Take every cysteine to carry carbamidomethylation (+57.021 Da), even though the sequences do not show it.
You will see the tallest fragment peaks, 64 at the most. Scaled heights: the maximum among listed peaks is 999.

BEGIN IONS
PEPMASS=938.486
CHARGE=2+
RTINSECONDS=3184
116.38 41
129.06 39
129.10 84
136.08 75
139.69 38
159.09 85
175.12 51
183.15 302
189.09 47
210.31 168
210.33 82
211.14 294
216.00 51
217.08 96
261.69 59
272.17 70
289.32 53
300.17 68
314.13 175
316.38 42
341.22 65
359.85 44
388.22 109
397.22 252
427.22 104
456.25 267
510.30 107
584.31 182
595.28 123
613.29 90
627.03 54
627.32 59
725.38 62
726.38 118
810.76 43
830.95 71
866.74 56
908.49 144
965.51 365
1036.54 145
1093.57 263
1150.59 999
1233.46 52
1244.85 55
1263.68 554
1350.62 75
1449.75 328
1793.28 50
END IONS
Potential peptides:
1. SEPIWLGGAGPQVQPSPR (99%)
PTMs: none | Bond coverage: 13 of 17
Labelled peaks: {"1150.59": "y12", "1263.68": "y13", "965.51": "y9", "1449.75": "y14", "183.15": "int(PI-CO)", "211.14": "int(PI)", "456.25": "y4", "1093.57": "y11", "397.22": "int(PIW)", "584.31": "y5", "314.13": "b3", "1036.54": "y10", "908.49": "y8", "595.28": "b5-H2O", "726.38": "b6", "510.30": "int(PIWL)", "427.22": "b4", "217.08": "b2", "613.29": "b5", "159.09": "W immonium", "272.17": "y2", "300.17": "int(IW)", "725.38": "y14++", "175.12": "y1", "189.09": "a2", "129.06": "int(GA)"}

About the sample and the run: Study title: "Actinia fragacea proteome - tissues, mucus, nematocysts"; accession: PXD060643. Material from Actinia fragacea was analysed. The sample: extract: SDT buffer protein extract, trypsin digest. Protein digestion was performed with trypsin. Run on Q Exactive HF.